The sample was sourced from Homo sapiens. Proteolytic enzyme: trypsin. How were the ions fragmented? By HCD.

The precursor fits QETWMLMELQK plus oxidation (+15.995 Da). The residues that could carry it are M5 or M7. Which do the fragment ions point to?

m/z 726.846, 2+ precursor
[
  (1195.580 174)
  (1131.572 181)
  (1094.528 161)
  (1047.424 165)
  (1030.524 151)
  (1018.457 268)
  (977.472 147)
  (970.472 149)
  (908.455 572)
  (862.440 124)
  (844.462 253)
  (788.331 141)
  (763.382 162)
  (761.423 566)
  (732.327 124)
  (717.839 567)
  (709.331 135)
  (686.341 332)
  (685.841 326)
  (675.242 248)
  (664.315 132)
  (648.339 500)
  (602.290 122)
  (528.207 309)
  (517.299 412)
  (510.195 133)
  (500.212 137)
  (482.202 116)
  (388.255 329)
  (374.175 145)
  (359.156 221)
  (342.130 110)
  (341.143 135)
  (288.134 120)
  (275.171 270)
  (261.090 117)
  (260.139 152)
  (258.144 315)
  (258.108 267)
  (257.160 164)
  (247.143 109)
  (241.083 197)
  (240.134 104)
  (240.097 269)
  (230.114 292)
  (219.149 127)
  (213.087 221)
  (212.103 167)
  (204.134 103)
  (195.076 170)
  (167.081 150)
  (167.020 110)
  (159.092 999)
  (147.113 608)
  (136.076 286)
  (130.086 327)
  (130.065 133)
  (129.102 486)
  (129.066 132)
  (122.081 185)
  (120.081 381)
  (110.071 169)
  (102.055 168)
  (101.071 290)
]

Fits M5, not M7: y5 at 648.339 and y6 at 761.423. The modification is assigned to M5: QETWM[+15.9949]LMELQK.

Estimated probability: 0.99
Ion assignments:
- 159.092: W immonium
- 147.113: y1
- 908.455: y7
- 717.839: prec-H2O++
- 761.423: y6
- 648.339: y5
- 129.102: y1-H2O
- 517.299: y4
- 388.255: y3
- 130.086: y1-NH3
- 258.144: y2-NH3
- 528.207: b4-NH3
- 230.114: a2
- 101.071: a1
- 275.171: y2
- 240.097: b2-H2O
- 258.108: b2
- 844.462: y7-CH4SO
- 675.242: b5-NH3
- 359.156: b3
- 241.083: b2-NH3
- 1195.580: y9
- 102.055: E immonium
- 1047.424: b8-H2O
- 257.160: y2-H2O
- 1094.528: y8
- 260.139: internal-TW-CO
- 374.175: internal-LME
- 788.331: b6-NH3
- 341.143: b3-H2O
- 288.134: internal-TW
- 261.090: internal-ME
- 342.130: b3-NH3